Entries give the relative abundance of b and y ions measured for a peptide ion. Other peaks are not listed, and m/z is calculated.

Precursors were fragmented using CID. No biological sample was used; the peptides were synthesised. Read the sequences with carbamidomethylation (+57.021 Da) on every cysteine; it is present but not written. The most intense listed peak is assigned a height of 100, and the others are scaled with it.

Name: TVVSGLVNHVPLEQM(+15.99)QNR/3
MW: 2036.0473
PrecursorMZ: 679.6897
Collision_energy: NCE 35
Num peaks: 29
201.123 5 b2
300.192 4 b3
387.224 2 b4
417.220 2 y3
454.253 2 b9^2+
503.788 2 b10^2+
516.251 16 y8^2+
557.329 3 b6
564.256 2 y4
565.785 2 y9^2+
608.856 2 b12^2+
634.314 1 y10^2+
656.398 2 b7
673.377 4 b13^2+
691.336 5 y11^2+
692.314 4 y5
737.407 2 b14^2+
740.870 12 y12^2+
797.412 5 y13^2+
810.924 2 b15^2+
821.357 3 y6
825.923 16 y14^2+
869.439 35 y15^2+
874.954 2 b16^2+
907.500 3 b9
918.973 100 y16^2+
934.441 1 y7
1006.568 7 b10
1031.494 6 y8

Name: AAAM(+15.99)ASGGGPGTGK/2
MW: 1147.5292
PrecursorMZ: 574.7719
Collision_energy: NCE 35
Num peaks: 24
204.134 11 y2
214.119 4 b3
305.182 7 y3
315.664 1 y8^2+
361.154 21 b4
362.203 3 y4
432.191 22 b5
459.256 29 y5
468.216 23 y11^2+
503.735 100 y12^2+
516.278 16 y6
519.223 15 b6
539.253 6 y13^2+
630.321 57 y8
633.266 8 b8
690.288 8 b9
717.353 85 y9
787.340 1 b10
788.390 67 y10
844.362 6 b11
935.425 12 y11
945.409 20 b12
1002.431 3 b13
1006.462 5 y12

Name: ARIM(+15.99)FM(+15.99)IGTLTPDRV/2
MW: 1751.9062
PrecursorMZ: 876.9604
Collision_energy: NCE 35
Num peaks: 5
274.187 100 y2
763.391 100 y13^2+
818.421 100 b14^2+
858.468 100 y8
1479.733 100 b13